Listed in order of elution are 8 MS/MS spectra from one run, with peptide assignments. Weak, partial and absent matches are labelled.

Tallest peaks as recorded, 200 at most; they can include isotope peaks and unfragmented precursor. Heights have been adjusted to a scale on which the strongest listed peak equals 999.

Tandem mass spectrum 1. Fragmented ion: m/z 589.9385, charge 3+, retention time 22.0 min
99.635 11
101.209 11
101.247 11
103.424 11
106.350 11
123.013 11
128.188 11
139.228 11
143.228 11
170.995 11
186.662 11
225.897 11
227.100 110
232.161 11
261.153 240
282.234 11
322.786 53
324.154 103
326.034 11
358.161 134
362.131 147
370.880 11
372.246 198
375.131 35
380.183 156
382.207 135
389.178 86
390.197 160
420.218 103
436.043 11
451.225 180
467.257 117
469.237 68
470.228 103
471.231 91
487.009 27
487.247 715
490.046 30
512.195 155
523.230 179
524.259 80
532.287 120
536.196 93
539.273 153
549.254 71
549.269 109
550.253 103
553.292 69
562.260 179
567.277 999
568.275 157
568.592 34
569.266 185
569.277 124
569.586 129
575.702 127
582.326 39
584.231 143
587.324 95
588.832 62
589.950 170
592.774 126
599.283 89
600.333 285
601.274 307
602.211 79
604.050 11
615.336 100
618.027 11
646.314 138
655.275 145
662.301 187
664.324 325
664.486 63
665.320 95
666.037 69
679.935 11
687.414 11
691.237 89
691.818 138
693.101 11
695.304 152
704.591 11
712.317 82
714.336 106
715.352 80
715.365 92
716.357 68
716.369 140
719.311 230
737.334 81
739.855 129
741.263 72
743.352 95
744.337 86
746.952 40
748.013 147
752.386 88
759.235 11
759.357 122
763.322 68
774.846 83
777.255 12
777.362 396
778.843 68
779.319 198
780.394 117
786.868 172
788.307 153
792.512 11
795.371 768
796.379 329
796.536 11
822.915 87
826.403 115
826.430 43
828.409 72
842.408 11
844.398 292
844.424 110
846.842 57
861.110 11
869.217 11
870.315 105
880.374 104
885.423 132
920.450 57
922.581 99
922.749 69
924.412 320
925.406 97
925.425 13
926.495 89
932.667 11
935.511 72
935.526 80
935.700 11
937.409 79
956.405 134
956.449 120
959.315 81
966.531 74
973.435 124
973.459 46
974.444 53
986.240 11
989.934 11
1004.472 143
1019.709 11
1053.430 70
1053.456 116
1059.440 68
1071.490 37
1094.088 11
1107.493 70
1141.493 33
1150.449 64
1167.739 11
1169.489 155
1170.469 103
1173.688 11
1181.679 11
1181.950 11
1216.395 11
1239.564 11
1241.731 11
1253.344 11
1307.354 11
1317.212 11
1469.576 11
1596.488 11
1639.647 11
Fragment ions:
| m/z | ion |
|---|---|
| 261.15 | y2 |
| 390.20 | y3 |
| 487.25 | y4 |
| 600.33 | y5 |
| 715.37 | y6 |
| 844.40 | y7 |
| 973.44 | y8 |
| 601.27 | y10++ |
| 714.34 | y12++ |
| 567.28 | b5 |
| 664.32 | b6 |
| 795.37 | b7 |
| 924.41 | b8 |
| 1053.46 | b9 |
| 469.24 | y4-H2O |
| 470.23 | y4-NH3 |
| 582.33 | y5-H2O |
| 826.40 | y7-H2O |
| 956.41 | y8-NH3 |
| 324.15 | b3-NH3 |
| 420.22 | b4-H2O |
| 549.27 | b5-H2O |
| 550.25 | b5-NH3 |
| 646.31 | b6-H2O |
| 777.36 | b7-H2O |
| 389.18 | b7-H2O++ |
| 1150.45 | b10-H2O |
| 227.10 | internal-PE |
| 358.16 | internal-EDL |
| 602.21 | internal-PMEED |
| 796.38 | b7 isotope |
| 974.44 | y8 isotope |
Peptide: [Glu->pyro-Glu]-ETKPEPMEEDLPENK [fair, 70%]

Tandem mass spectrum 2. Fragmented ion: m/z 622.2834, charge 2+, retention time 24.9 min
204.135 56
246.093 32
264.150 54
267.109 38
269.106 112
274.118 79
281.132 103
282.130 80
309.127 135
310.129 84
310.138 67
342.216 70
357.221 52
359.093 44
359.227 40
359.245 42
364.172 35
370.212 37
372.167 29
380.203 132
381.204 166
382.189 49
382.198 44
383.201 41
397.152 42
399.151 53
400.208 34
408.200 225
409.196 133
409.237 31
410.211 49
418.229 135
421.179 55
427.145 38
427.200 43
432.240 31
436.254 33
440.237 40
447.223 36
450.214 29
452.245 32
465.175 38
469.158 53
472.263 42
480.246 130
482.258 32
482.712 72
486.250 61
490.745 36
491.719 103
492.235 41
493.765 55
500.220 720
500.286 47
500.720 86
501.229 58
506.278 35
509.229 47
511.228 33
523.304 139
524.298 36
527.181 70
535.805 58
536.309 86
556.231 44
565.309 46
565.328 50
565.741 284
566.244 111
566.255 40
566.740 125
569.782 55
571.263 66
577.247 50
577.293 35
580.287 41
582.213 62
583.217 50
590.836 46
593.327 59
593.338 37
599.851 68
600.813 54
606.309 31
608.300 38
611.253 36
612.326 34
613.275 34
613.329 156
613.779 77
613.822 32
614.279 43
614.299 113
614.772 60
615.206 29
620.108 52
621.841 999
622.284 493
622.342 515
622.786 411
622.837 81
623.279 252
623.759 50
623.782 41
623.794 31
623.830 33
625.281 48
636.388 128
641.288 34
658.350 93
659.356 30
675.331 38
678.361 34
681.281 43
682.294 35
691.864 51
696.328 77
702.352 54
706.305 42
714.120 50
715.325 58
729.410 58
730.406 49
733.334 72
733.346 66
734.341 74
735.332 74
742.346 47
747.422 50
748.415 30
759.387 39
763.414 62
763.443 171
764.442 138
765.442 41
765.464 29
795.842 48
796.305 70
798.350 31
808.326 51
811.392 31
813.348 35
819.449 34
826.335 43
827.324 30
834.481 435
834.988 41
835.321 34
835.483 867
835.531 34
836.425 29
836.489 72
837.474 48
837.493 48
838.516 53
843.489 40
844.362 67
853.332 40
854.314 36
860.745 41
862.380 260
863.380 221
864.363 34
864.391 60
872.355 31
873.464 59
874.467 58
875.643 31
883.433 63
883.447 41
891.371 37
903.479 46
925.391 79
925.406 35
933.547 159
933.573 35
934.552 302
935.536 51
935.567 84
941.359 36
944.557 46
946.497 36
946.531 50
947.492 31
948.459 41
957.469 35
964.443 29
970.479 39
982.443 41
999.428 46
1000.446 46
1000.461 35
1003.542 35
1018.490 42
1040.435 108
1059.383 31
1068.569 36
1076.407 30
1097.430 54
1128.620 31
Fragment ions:
| m/z | ion |
|---|---|
| 204.14 | y2 |
| 418.23 | y4 |
| 733.33 | y7 |
| 862.38 | y8 |
| 999.43 | y9 |
| 500.22 | y9++ |
| 565.74 | y10++ |
| 382.19 | b3 |
| 511.23 | b4 |
| 826.34 | b7 |
| 925.41 | b8 |
| 1040.44 | b9 |
| 715.33 | y7-H2O |
| 844.36 | y8-H2O |
| 808.33 | b7-H2O |
| 613.28 | prec-H2O++ |
| 622.28 | prec++ |
| 500.72 | y9++ isotope |
| 566.24 | y10++ isotope |
| 566.74 | y10++ 2nd isotope |
| 622.79 | prec++ isotope |
| 863.38 | y8 isotope |
| 864.39 | y8 2nd isotope |
Peptide: IMHEEGEVDGK [firm, 99%]
Precursor error: -2.3 ppm
Residues whose order the peaks leave open: E5-E7, G10-K11

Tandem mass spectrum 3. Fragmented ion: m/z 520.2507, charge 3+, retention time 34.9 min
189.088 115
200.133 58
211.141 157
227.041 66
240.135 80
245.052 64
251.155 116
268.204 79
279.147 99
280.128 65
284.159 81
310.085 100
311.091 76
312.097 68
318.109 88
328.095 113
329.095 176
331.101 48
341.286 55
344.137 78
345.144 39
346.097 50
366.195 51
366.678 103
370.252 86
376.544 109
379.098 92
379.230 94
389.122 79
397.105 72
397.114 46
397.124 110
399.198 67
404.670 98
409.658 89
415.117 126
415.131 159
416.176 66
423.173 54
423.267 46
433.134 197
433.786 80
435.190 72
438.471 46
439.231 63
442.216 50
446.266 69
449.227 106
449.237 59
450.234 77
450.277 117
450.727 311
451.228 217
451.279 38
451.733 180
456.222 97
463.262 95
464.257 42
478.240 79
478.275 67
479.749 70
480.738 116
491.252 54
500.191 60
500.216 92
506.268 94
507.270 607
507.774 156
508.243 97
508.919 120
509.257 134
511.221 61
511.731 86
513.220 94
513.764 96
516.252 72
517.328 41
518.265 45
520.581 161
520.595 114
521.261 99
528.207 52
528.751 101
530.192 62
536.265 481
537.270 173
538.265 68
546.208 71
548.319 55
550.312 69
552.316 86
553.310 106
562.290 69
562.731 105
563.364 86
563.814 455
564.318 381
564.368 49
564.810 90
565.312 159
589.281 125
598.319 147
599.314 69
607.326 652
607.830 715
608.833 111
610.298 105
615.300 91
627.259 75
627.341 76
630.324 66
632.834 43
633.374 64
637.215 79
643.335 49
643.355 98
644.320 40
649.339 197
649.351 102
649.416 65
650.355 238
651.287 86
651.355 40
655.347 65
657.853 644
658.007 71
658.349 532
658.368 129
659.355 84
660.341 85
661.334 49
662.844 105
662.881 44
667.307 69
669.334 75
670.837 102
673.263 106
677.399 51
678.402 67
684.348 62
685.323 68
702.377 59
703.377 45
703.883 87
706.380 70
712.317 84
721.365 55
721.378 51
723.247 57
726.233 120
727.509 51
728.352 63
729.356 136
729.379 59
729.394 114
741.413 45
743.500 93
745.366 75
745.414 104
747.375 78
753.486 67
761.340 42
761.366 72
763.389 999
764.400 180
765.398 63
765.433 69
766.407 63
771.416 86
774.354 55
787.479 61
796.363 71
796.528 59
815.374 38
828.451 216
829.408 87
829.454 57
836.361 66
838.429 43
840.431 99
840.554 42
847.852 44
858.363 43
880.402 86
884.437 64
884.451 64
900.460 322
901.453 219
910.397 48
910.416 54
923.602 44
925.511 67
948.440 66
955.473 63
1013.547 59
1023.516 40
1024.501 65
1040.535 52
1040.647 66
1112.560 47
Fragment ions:
| m/z | ion |
|---|---|
| 449.24 | y3 |
| 536.27 | y4 |
| 649.35 | y5 |
| 763.39 | y6 |
| 900.46 | y7 |
| 450.73 | y7++ |
| 1013.55 | y8 |
| 507.27 | y8++ |
| 563.81 | y9++ |
| 607.33 | y10++ |
| 657.85 | y11++ |
| 433.13 | b4 |
| 796.36 | b7 |
| 910.40 | b8 |
| 518.27 | y4-H2O |
| 745.37 | y6-H2O |
| 442.22 | y7-NH3++ |
| 598.32 | y10-H2O++ |
| 649.34 | y11-NH3++ |
| 328.10 | b3-H2O |
| 415.13 | b4-H2O |
| 528.21 | b5-H2O |
| 318.11 | a3 |
| 478.28 | internal-ILHN |
| 451.23 | y7++ isotope |
| 451.73 | y7++ 2nd isotope |
| 507.77 | y8++ isotope |
| 537.27 | y4 isotope |
| 564.32 | y9++ isotope |
| 607.83 | y10++ isotope |
| 658.35 | y11++ isotope |
Peptide: C[Pyro-carbamidomethyl]TTSILHNLSHHR [fair, 75%]

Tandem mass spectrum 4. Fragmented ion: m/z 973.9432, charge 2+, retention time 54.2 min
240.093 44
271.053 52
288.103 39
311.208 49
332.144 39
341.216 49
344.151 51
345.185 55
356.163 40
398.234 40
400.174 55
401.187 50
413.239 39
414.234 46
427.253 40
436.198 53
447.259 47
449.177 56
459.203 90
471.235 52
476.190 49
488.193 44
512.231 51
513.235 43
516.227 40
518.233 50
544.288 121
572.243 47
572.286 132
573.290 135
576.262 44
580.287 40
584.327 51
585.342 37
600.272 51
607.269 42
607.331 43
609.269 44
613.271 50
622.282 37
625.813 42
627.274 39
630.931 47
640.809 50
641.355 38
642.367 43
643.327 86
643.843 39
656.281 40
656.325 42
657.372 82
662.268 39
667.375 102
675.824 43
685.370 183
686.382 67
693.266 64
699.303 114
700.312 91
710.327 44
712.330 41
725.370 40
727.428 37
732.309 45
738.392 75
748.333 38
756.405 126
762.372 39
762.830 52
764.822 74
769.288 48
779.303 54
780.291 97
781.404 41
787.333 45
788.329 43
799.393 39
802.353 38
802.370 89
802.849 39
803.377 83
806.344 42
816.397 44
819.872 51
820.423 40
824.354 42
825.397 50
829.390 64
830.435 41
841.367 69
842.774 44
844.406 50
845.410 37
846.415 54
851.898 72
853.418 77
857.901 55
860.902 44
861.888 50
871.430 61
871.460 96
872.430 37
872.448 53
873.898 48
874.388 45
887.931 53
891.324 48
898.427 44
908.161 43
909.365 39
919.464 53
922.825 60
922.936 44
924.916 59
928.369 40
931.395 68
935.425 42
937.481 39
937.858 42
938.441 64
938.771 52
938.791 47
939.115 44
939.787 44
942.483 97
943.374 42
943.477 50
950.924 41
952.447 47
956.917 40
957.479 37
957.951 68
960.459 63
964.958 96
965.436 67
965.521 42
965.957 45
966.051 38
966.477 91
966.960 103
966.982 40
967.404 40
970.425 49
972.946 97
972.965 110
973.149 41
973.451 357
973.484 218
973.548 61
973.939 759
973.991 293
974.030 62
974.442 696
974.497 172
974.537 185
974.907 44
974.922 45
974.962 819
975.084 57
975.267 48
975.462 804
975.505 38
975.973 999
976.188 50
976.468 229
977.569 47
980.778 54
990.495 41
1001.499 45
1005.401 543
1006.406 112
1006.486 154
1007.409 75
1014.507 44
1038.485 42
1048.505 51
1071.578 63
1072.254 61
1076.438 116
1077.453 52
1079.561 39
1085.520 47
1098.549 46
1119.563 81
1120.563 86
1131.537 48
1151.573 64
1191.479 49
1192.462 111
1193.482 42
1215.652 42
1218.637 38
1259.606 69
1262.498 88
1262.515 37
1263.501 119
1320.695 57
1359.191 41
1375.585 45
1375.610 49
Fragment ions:
| m/z | ion |
|---|---|
| 779.30 | y6 |
| 1005.40 | y8 |
| 1076.44 | y9 |
| 1191.48 | y10 |
| 1262.50 | y11 |
| 1375.59 | y12 |
| 802.37 | y14++ |
| 459.20 | b4 |
| 572.29 | b5 |
| 685.37 | b6 |
| 756.41 | b7 |
| 871.43 | b8 |
| 942.48 | b9 |
| 891.32 | y7-NH3 |
| 667.38 | b6-H2O |
| 738.39 | b7-H2O |
| 853.42 | b8-H2O |
| 965.44 | prec-NH3++ |
| 973.94 | prec++ |
| 413.24 | internal-DILA |
| 872.43 | b8 isotope |
| 974.44 | prec++ isotope |
| 1006.41 | y8 isotope |
| 1007.41 | y8 2nd isotope |
| 1263.50 | y11 isotope |
Peptide: TLEDILADAPESQN[Deamidated]NC[Carbamidomethyl]R [tentative, 50%]; else TLEDILADAPESQNN[Deamidated]C[Carbamidomethyl]R [speculative, 30%]; else TLEDILADAPESQ[Deamidated]NNC[Carbamidomethyl]R [speculative, 15%]
Positional isomers that this scan does not fully resolve.

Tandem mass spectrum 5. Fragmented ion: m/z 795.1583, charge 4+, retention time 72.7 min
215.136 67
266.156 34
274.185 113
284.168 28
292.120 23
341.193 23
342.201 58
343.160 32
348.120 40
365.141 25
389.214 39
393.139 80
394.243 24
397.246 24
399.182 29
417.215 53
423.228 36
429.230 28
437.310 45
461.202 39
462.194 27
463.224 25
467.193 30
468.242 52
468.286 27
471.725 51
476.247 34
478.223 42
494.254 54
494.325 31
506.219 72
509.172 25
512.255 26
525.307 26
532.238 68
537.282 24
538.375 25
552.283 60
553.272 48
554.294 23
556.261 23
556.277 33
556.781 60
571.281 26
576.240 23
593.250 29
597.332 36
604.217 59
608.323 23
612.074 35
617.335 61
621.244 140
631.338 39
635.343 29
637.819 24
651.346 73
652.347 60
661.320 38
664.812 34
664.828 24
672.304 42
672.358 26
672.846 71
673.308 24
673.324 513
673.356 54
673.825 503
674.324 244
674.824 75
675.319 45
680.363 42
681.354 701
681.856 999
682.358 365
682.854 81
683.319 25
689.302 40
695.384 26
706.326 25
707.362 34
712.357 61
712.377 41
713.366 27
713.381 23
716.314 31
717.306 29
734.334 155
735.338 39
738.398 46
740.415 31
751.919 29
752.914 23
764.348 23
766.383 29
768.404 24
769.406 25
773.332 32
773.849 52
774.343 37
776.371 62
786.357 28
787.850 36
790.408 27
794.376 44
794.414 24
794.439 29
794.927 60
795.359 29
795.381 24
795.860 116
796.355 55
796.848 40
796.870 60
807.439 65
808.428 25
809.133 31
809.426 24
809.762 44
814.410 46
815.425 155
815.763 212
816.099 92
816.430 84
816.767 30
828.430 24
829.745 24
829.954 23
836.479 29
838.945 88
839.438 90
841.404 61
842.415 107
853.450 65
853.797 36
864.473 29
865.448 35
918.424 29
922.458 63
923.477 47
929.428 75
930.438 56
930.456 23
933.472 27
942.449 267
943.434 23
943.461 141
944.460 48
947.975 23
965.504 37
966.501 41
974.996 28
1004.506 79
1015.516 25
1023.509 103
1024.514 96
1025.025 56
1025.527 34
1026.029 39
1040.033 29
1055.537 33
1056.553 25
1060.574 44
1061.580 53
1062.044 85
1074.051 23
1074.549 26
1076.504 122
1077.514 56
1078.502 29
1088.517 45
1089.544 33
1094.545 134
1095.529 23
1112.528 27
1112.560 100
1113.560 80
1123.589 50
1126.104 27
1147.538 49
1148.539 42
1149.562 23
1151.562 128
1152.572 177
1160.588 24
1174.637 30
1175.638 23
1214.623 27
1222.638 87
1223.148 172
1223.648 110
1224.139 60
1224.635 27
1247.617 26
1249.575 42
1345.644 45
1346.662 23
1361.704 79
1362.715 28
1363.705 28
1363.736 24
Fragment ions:
| m/z | ion |
|---|---|
| 284.17 | y2 |
| 397.25 | y3 |
| 468.29 | y4 |
| 597.33 | y5 |
| 712.36 | y6 |
| 841.40 | y7 |
| 942.45 | y8 |
| 471.73 | y8++ |
| 1055.54 | y9 |
| 1112.56 | y10 |
| 556.78 | y10++ |
| 790.41 | y15++ |
| 838.95 | y16++ |
| 1074.05 | y20++ |
| 1123.59 | y21++ |
| 1222.64 | y23++ |
| 815.43 | y23+++ |
| 506.22 | b4 |
| 621.24 | b5 |
| 734.33 | b6 |
| 933.47 | b17++ |
| 1062.04 | b20++ |
| 1094.55 | y10-H2O |
| 1095.53 | y10-NH3 |
| 1015.52 | y19-H2O++ |
| 604.22 | b5-NH3 |
| 716.31 | b6-H2O |
| 717.31 | b6-NH3 |
| 975.00 | b18-H2O++ |
| 1160.59 | b22-NH3++ |
| 593.25 | a5 |
| 343.16 | internal-NN[Deamidated]I |
| 393.14 | internal-DYN |
| 631.34 | internal-PTVVFS |
| 713.37 | y6 isotope |
| 735.34 | b6 isotope |
| 815.76 | y23+++ isotope |
| 816.10 | y23+++ 2nd isotope |
| 816.43 | y23+++ 3rd isotope |
| 943.46 | y8 isotope |
| 944.46 | y8 2nd isotope |
| 1074.55 | y20++ isotope |
| 1113.56 | y10 isotope |
| 1223.15 | y23++ isotope |
| 1223.65 | y23++ 2nd isotope |
Peptide: LDYNN[Deamidated]IPTVVFSHPPIGTVGLTEDEAIHK [fair, 70%]; else LDYN[Deamidated]NIPTVVFSHPPIGTVGLTEDEAIHK [speculative, 20%]
Positional isomers that this scan does not fully resolve.

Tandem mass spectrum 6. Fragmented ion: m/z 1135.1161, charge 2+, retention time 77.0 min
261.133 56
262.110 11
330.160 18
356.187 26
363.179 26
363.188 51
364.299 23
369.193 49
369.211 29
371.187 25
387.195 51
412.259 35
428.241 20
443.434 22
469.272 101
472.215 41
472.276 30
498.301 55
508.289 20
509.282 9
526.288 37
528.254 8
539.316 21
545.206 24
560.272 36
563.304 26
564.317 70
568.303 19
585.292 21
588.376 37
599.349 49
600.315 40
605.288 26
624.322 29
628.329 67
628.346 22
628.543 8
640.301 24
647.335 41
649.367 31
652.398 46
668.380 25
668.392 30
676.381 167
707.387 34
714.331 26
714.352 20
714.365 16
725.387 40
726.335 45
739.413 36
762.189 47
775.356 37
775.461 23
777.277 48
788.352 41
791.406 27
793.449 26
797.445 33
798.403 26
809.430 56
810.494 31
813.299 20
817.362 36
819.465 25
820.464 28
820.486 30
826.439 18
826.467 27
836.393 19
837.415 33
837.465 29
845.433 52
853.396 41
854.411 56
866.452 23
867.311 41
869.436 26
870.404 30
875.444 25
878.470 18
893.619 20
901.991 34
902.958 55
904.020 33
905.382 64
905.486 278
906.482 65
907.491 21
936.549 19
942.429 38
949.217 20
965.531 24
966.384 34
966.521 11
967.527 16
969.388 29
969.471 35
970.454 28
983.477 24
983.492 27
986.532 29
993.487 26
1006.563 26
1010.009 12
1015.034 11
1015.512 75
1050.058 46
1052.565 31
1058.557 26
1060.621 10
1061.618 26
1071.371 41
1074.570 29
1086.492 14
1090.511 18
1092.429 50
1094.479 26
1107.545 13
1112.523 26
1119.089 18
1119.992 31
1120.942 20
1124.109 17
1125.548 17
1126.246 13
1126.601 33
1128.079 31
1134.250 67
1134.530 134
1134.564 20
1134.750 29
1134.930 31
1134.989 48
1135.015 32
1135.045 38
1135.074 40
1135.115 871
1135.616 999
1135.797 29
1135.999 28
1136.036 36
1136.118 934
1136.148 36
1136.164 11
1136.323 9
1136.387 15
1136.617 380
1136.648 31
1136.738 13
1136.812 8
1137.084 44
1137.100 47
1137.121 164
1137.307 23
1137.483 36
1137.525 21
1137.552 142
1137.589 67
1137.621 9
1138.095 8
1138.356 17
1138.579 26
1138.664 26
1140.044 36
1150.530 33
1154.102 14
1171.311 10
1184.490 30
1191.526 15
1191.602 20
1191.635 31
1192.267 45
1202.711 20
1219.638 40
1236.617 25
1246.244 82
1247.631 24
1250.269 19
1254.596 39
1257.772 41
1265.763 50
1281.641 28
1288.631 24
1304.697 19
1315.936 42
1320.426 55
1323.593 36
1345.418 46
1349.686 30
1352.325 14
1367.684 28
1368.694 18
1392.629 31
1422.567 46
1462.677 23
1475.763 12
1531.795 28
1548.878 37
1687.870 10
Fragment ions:
| m/z | ion |
|---|---|
| 363.19 | y3 |
| 563.30 | y5 |
| 676.38 | y6 |
| 775.46 | y7 |
| 1191.60 | y11 |
| 1304.70 | y12 |
| 1050.06 | y21++ |
| 356.19 | b5 |
| 469.27 | b6 |
| 526.29 | b7 |
| 837.47 | b10 |
| 965.53 | b11 |
| 508.29 | b7-H2O |
| 819.47 | b10-H2O |
| 1060.62 | b12-H2O |
| 1247.63 | b14-NH3 |
| 498.30 | a7 |
| 1126.60 | prec-NH3++ |
| 1135.12 | prec++ |
| 1135.62 | prec++ isotope |
Peptide: GLGAGIGPTIQIGEETVITVDTK [tentative, 45%]

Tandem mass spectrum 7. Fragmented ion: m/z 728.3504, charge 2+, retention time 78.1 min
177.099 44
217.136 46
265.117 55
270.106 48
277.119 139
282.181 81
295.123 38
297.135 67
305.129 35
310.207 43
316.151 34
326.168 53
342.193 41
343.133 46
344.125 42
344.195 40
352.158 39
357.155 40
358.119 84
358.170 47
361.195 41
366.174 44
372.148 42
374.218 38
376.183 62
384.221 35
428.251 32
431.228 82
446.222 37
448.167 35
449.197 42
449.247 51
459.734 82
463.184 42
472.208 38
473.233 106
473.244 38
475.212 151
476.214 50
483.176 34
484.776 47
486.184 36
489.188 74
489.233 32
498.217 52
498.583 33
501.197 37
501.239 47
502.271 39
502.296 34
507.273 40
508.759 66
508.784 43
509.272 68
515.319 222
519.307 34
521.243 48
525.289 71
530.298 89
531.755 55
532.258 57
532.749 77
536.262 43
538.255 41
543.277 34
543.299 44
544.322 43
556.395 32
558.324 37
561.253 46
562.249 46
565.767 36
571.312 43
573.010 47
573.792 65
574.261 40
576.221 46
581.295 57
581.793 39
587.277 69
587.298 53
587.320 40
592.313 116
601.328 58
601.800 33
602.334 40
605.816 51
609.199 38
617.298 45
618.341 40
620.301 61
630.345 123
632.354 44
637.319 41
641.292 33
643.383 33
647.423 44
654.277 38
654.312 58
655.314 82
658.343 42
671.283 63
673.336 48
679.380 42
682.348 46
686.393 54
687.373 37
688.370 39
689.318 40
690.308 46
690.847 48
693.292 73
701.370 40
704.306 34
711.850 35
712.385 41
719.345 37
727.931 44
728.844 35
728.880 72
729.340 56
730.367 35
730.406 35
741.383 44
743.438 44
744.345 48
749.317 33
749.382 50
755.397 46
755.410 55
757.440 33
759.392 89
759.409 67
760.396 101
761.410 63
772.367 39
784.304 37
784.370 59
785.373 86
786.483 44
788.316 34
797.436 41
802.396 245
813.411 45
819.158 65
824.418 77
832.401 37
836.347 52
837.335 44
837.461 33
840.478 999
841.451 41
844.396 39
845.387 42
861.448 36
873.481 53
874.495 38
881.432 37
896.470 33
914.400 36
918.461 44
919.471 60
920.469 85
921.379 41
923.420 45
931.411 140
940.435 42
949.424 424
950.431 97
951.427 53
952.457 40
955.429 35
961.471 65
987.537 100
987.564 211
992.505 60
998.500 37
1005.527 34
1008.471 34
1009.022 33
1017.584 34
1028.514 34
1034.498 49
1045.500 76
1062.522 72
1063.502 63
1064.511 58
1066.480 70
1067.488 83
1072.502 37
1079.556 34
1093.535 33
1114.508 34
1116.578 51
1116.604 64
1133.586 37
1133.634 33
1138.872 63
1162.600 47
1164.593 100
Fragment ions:
| m/z | ion |
|---|---|
| 295.12 | y2 |
| 507.27 | y4 |
| 654.31 | y5 |
| 824.42 | y7 |
| 316.15 | b3 |
| 561.25 | b6 |
| 689.32 | b8 |
| 802.40 | b9 |
| 949.42 | b10 |
| 1062.52 | b11 |
| 277.12 | y2-H2O |
| 376.18 | y3-H2O |
| 749.38 | y6-H2O |
| 784.37 | b9-H2O |
| 931.41 | b10-H2O |
| 719.35 | prec-H2O++ |
| 950.43 | b10 isotope |
| 951.43 | b10 2nd isotope |
Peptide: ISDTGSAGLM[Oxidation]LVEF [fair, 70%]

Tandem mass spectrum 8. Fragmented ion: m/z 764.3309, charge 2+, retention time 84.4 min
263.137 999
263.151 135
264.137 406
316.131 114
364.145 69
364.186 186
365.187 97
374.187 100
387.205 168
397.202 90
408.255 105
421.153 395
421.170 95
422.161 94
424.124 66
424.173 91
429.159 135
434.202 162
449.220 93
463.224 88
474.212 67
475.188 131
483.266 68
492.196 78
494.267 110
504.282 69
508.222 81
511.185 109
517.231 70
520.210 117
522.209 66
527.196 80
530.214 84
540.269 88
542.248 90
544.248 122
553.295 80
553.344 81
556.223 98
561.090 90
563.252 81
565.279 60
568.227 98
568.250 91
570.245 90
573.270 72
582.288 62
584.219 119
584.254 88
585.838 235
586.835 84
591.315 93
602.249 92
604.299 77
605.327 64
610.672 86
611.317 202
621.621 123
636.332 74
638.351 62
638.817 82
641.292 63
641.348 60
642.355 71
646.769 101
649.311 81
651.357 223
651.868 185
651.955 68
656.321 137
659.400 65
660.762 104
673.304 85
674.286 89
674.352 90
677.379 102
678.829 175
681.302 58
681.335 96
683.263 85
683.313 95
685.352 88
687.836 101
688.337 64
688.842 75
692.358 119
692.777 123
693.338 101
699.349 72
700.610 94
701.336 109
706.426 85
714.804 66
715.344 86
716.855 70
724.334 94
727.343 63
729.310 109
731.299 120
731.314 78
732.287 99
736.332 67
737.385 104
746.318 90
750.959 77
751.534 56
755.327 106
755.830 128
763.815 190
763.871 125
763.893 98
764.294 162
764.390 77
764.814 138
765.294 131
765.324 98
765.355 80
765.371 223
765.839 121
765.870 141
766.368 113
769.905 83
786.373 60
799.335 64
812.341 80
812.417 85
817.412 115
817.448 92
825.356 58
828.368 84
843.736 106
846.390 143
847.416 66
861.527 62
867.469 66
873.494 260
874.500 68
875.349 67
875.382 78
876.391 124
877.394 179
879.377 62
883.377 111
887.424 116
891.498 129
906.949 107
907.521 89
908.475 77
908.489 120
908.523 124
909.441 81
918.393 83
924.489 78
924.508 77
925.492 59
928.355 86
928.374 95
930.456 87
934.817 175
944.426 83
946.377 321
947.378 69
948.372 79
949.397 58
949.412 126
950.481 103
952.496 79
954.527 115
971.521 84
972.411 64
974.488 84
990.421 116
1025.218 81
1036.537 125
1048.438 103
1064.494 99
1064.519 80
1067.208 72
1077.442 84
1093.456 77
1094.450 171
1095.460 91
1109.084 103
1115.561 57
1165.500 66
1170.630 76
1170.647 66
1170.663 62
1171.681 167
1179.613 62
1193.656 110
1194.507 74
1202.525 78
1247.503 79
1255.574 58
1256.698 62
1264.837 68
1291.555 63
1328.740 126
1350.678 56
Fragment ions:
| m/z | ion |
|---|---|
| 263.14 | y2 |
| 364.19 | y3 |
| 582.29 | y5 |
| 421.15 | b3 |
| 584.22 | b4 |
| 731.30 | b5 |
| 875.35 | b7 |
| 946.38 | b8 |
| 1093.46 | b9 |
| 928.37 | b8-H2O |
| 1247.50 | b11-H2O |
| 556.22 | a4 |
| 755.33 | prec-H2O++ |
| 755.83 | prec-NH3++ |
| 264.14 | y2 isotope |
| 365.19 | y3 isotope |
| 947.38 | b8 isotope |
Peptide: M[Oxidation]C[Carbamidomethyl]LYFGSAFATPF [firm, 99%]
Precursor error: -6.6 ppm
Residues whose order the peaks leave open: M1-L3, G6-S7, P12-F13

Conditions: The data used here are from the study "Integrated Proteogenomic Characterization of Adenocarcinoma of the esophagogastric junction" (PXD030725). organism=Homo sapiens. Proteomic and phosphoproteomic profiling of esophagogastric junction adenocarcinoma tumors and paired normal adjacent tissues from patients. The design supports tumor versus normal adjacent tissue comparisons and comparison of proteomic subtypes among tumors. The sample: material: esophagogastric junction tissue. Digestion: trypsin. Acquired on autoflex.